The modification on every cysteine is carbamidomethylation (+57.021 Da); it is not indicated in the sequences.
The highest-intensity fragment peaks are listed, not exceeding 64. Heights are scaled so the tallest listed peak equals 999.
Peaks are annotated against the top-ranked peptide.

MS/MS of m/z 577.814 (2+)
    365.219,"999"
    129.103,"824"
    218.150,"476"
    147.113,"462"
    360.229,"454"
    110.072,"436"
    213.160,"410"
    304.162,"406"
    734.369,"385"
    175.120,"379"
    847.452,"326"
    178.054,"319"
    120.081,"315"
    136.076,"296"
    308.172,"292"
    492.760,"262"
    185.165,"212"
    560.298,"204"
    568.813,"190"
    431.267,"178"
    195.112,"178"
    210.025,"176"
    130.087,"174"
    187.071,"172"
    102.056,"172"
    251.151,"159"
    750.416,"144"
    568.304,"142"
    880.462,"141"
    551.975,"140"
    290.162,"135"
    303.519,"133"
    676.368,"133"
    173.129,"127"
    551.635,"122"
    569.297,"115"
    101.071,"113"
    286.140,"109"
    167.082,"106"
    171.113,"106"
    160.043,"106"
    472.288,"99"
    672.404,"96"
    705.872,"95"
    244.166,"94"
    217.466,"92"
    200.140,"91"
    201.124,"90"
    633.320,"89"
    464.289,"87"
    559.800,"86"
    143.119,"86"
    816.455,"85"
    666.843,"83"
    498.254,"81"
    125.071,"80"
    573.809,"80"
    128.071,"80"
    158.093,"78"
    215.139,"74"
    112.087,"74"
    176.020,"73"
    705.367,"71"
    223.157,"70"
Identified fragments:
m/z 175.12: y1+ +R
m/z 304.16: y2+ +E
m/z 633.32: y5+ +LTD
m/z 734.37: y6+ +T
m/z 847.45: y7+ +L
m/z 492.76: y8++ +H
m/z 171.11: b2+ +GI
m/z 308.17: b3+ +H
m/z 158.09: y1-NH3+
m/z 290.16: b3-H2O+
m/z 143.12: a2+
m/z 568.81: precursor-H2O++
m/z 569.30: precursor-NH3++
m/z 102.06: imm E
m/z 110.07: imm H
m/z 112.09: imm R-NH3
Peptide call: GIHLTLTDER - 99%
Elemental formula: C49H83N15O17 | Share of listed intensity explained: 28% | Bonds covered: 6 of 9 | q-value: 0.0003 | Precursor neutral mass: 1153.613 Da | Residues whose order the peaks leave open: G1-I2, L6-D8

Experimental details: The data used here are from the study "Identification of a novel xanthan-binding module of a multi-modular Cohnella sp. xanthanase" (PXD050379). Taxonomy: Cohnella sp. Protease: trypsin. The measurements used Q Exactive HF as the mass spectrometer and HCD for fragmentation.